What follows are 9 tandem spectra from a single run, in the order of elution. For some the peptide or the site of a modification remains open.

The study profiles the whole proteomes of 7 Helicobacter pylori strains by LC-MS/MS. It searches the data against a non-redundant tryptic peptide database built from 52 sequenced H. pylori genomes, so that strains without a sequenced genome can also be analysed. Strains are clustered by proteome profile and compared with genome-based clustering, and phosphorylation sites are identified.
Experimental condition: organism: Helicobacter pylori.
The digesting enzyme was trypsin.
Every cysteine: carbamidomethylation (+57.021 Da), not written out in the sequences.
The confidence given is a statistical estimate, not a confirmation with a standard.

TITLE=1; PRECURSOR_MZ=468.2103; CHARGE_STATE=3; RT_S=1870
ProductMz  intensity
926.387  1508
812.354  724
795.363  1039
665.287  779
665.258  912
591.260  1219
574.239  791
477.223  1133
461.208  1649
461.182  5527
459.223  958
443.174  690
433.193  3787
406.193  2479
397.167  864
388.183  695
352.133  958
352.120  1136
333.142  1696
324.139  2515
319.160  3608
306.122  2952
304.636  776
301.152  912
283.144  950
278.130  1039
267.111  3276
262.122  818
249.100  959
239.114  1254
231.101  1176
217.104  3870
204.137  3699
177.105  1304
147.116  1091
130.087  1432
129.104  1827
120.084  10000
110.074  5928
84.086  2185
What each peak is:
665.29	b5
333.14	b5 2+
812.35	b6
130.09	y1-NH3
461.18	y4-NH3
324.14	b5-H2O 2+
231.10	a2
Possible identities:
- EERSYFLSDEK (60%)

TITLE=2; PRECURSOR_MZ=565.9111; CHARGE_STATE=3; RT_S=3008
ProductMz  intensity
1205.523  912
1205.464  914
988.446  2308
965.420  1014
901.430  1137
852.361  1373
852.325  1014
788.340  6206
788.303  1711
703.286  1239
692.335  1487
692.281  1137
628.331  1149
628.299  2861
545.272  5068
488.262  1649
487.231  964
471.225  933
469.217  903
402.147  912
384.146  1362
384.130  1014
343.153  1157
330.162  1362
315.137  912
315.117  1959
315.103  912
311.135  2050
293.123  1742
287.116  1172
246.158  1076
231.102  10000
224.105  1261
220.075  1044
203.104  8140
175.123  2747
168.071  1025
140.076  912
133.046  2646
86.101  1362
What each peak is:
175.12	y1
246.16	y2
488.26	y4
545.27	y5
852.36	y7
965.42	y8
231.10	b2
330.16	b3
471.23	y4-NH3
1205.52	y11-CH4SO
203.10	a2
315.12	internal-PGC
402.15	internal-PGCS
Possible identities:
- TEVPGCSLCM[+15.9949]GNQAR (99%)
Explained intensity: 47%; Source protein: Aconitate hydratase B (acnB, P56418)

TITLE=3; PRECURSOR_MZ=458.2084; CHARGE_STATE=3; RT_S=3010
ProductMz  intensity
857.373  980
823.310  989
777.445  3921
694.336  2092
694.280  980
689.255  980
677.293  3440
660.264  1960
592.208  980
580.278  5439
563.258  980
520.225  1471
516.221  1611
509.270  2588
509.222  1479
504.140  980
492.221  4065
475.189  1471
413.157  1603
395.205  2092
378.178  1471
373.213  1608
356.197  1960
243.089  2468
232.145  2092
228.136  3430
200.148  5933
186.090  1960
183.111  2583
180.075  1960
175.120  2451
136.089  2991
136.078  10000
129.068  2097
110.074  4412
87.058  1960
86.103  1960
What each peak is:
175.12	y1
232.15	y2
395.21	y3
580.28	y5
694.34	y6
857.37	y7
509.22	y8 2+
228.14	b2
356.20	b3
516.22	b4
378.18	y3-NH3
492.22	y4-NH3
563.26	y5-NH3
677.29	y6-NH3
186.09	internal-NA
136.08	immonium Y
Possible identities:
- NIQCYNANYGR (99%)
Explained intensity: 50%; Source protein: 3',5'-cyclic-nucleotide phosphodiesterase (HP_1042, O25683)

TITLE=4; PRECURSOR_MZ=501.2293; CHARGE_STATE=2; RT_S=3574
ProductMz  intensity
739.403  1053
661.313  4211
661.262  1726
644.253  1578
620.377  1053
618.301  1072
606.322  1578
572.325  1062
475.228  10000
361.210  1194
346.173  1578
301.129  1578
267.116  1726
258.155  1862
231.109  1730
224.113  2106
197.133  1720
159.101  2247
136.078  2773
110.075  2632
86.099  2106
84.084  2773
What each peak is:
475.23	y4
661.31	y5
Possible identities:
- [-17.0265]-QSAAWENGR (90%)
Explained intensity: 29%; Source protein: Aspartyl/glutamyl-tRNA(Asn/Gln) amidotransferase subunit B (gatB, O25372)

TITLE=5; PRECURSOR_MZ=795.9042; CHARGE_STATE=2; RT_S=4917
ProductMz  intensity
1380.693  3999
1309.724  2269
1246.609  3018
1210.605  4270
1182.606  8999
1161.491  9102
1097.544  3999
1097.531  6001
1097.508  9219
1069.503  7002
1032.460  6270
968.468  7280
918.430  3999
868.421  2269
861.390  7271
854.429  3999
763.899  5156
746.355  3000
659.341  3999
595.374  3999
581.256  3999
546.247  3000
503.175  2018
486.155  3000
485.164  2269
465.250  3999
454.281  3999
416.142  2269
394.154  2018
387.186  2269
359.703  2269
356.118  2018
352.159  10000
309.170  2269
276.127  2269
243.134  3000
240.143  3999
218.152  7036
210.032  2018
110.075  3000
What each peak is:
218.15	y2
659.34	b5
861.39	b7
918.43	b8
1032.46	b9
1161.49	b10
581.26	b10 2+
240.14	b2-CH4SO
854.43	b8-CH4SO
968.47	b9-CH4SO
1097.51	b10-CH4SO
1380.69	b13-CH4SO
763.90	parent-CH4SO 2+
Possible identities:
- M[+15.9949]REIISDGNELVAK (90%)
Explained intensity: 44%

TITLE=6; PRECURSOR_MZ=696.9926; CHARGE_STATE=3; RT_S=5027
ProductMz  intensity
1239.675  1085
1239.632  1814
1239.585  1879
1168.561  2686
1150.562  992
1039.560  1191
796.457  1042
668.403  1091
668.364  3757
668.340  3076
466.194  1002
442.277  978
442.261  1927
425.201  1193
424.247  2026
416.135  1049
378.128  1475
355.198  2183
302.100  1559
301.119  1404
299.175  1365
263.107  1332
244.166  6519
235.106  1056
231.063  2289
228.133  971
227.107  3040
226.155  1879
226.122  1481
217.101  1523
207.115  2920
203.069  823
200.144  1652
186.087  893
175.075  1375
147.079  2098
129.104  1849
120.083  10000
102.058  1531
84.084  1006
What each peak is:
244.17	y2
442.26	y4
668.36	y6
796.46	y7
1039.56	y9
1239.63	y11
129.10	y1-H2O
226.16	y2-H2O
424.25	y4-H2O
1150.56	y10-H2O
668.34	y12-NH3 2+
147.08	a2
186.09	internal-AN
228.13	internal-NL
231.06	internal-DD
302.10	internal-DDA
355.20	internal-KPE
378.13	internal-FDD
120.08	immonium F
Possible identities:
- SSFDDANLAEENKPEPTPK (90%)
Explained intensity: 60%; Source protein: Sialidase (F7218_04965, A0A7K1P0K0)

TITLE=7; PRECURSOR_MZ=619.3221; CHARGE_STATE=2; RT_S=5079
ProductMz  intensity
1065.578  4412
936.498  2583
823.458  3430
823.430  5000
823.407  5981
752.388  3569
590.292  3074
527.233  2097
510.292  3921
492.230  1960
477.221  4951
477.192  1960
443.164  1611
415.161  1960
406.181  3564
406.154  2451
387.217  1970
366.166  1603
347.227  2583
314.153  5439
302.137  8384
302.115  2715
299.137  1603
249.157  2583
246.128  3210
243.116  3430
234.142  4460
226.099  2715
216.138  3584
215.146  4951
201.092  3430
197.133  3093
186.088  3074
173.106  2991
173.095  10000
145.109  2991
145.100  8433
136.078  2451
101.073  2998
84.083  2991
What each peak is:
234.14	y2
347.23	y3
510.29	y4
752.39	y6
823.43	y7
936.50	y8
1065.58	y9
173.10	b2
302.14	b3
216.14	y2-H2O
145.10	a2
186.09	internal-AN
136.08	immonium Y
Possible identities:
- TAEIANQYLSK (99%)
Explained intensity: 43%; Source protein: Single-stranded DNA-binding protein (ssb, O25841)

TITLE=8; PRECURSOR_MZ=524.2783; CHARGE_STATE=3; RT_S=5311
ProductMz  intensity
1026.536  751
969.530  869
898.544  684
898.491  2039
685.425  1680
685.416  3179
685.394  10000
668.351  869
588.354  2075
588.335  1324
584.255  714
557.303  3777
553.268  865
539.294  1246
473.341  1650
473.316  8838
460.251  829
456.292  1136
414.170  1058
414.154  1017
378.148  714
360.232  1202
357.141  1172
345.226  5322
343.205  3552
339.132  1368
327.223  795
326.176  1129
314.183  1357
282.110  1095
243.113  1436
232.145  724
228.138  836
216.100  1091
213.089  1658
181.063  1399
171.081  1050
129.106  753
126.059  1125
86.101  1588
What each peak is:
360.23	y3
473.32	y4
588.35	y5
685.39	y6
343.21	y6 2+
898.49	y9
969.53	y10
456.29	y4-NH3
357.14	b4-H2O
414.15	b5-H2O
584.26	b7-H2O
539.29	internal-PDIGR
Possible identities:
- ESTGGLGAGGVPDIGRK (90%)
Explained intensity: 46%

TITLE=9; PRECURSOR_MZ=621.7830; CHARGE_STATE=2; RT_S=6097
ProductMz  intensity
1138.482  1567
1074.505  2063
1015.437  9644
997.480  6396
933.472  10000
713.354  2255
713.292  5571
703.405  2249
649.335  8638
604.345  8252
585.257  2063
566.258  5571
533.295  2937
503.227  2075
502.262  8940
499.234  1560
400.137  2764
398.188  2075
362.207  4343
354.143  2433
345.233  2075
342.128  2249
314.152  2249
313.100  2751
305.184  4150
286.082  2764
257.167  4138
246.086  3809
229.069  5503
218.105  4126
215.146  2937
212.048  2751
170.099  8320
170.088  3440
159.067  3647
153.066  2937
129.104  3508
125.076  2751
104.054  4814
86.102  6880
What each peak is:
305.18	y3
362.21	y4
566.26	y6
997.48	y11
499.23	y11 2+
246.09	b2
502.26	y6-CH4SO
649.34	y7-CH4SO
933.47	y11-CH4SO
286.08	b3-NH3
342.13	b4-H2O
104.05	immonium M
Possible identities:
- NMGGGIFGM[+15.9949]GSAK (90%)
Explained intensity: 38%; Source protein: ATP-dependent zinc metalloprotease FtsH (ftsH, P71408)